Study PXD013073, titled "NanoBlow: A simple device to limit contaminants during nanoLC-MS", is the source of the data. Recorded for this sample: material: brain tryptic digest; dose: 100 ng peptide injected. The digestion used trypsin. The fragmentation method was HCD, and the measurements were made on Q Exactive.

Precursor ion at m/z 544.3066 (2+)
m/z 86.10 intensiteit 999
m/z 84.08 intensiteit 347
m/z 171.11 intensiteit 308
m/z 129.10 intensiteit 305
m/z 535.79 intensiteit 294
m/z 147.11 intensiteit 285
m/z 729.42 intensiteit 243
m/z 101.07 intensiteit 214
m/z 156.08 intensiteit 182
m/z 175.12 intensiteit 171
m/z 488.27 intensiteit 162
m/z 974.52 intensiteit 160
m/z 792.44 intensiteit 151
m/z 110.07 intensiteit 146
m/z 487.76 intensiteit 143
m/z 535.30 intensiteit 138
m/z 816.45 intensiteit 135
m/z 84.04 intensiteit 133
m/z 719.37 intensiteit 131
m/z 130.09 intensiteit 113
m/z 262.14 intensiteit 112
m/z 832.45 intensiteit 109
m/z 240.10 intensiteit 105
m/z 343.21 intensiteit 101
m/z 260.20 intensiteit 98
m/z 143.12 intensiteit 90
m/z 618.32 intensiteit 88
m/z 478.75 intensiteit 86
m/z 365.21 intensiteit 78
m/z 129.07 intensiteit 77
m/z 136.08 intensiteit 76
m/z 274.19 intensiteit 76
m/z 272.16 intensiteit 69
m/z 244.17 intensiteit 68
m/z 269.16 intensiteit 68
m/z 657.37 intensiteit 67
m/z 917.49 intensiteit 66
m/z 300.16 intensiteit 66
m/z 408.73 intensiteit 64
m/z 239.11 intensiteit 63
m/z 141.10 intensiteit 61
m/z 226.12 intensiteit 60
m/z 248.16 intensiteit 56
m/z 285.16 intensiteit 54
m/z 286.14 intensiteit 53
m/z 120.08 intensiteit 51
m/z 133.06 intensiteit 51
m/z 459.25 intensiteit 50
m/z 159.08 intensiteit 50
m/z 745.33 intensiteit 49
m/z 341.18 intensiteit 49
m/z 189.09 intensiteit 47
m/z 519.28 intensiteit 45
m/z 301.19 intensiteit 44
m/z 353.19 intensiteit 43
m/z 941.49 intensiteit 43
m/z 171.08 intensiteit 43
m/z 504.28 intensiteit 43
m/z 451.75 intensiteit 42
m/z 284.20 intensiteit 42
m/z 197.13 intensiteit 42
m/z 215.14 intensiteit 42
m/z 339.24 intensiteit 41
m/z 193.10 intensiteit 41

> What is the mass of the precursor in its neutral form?
The value is 1086.599 Da, the product of (m/z − 1.00728) and 2.

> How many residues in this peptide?
Its length is 10 residues.

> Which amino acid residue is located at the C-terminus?
Lysine, i.e. K.

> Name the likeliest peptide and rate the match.
IGTSPLKEDK [99%]

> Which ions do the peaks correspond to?
- 86.10: Imm-L/I
- 84.08: Imm-K-17
- 171.11: b2
- 129.10: y1-18
- 535.79: precursor-17^2
- 147.11: y1
- 729.42: y6
- 488.27: y9^2 iso1
- 974.52: y9
- 487.76: y9^2
- 535.30: precursor-18^2
- 816.45: y7
- 84.04: Imm-E-18
- 130.09: y1-17
- 262.14: y2
- 143.12: a2
- 478.75: y9-18^2
- 365.21: y6^2
- 272.16: b3
- 244.17: a3
- 917.49: y8
- 408.73: y7^2
- 286.14: internal TSP
- 459.25: y8^2
- 159.08: internal GT
- 341.18: b4-18
- 189.09: internal TS
- 519.28: y4
- 941.49: b9
- 171.08: internal TS-18
- 339.24: internal PLK
Further peaks fit a co-eluting peptide: QQLTNTEVR (2+), giving y1 175.12, y2 274.19, y4 504.28, y5 618.32, y6 719.37, y7 832.45